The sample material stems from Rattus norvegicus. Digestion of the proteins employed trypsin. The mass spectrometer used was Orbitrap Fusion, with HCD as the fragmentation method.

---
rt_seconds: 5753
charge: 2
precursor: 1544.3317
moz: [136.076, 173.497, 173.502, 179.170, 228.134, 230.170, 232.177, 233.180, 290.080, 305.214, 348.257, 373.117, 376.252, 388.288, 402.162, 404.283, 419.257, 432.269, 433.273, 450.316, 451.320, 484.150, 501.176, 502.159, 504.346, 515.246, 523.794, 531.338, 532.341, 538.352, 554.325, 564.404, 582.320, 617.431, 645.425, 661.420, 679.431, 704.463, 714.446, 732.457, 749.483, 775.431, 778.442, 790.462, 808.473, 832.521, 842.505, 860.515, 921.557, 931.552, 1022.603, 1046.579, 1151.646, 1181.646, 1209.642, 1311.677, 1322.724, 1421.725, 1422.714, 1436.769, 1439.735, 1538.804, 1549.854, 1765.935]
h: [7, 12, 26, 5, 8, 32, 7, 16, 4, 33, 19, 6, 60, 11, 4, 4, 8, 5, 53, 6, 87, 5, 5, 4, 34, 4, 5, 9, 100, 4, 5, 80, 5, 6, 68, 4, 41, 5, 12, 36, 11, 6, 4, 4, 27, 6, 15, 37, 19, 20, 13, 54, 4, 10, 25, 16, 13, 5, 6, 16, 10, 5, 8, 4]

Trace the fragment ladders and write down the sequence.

The neutral mass is 3086.649 Da for the 2+ precursor at m/z 1544.3317.

Starting from water plus a proton (19.018), the y series reads from the C-terminus:
y1 451.320: +432.302 = K(+304.21)
y2 564.404: +113.084 = L/I
y3 679.431: +115.027 = D
y4 808.473: +129.042 = E
y5 921.557: +113.084 = L/I
y6 1022.603: +101.046 = T
y7 1151.646: +129.043 = E
y8 1311.677: +160.031 = C(+57.02)
y9 1439.735: +128.058 = Q
y10 1538.804: +99.069 = V
y12 1765.935: +227.131 = a gap, perhaps A + R, or L/I + N, or Q + V
Delta mass, final y ion to intact peptide (MH+): 1321.72 = a gap, left open

b-ion series, N-terminus onward, starting at 1.007 (a proton):
b1 376.252: +375.245 = A with the terminal +304.21
b2 433.273: +57.021 = G
b3 532.341: +99.068 = V
b4 645.425: +113.084 = L/I
b5 732.457: +87.032 = S
b6 860.515: +128.058 = Q
b7 931.552: +71.037 = A
b8 1046.579: +115.027 = D
b9 1209.642: +163.063 = Y
b10 1322.724: +113.082 = L/I
b11 1436.769: +114.045 = N
b12 1549.854: +113.085 = L/I

Matched to (tmtpro)-AGVLSQADYLNLVQC(cam)ETLEDLK(tmtpro), 3086.645 Da calc. The masses do not tell L from I, so that choice is not read from the ladders.

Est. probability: 99%
Annotation:
imm Y: 136.076
int LN: 228.134
int C(cam)E: 290.080
intact tag: 305.214
a1: 348.257
b1: 376.252
int SQAD: 402.162
b2: 433.273
y1: 451.320
a3: 504.346
b3: 532.341
y2: 564.404
a4: 617.431
b4: 645.425
y3-H2O: 661.420
y3: 679.431
a5: 704.463
b5-H2O: 714.446
b5: 732.457
y4-H2O: 790.462
y4: 808.473
a6: 832.521
b6-H2O: 842.505
b6: 860.515
y5: 921.557
b7: 931.552
y6: 1022.603
b8: 1046.579
y7: 1151.646
a9: 1181.646
b9: 1209.642
y8: 1311.677
b10: 1322.724
y9-H2O: 1421.725
y9-NH3: 1422.714
b11: 1436.769
y9: 1439.735
y10: 1538.804
b12: 1549.854
y12: 1765.935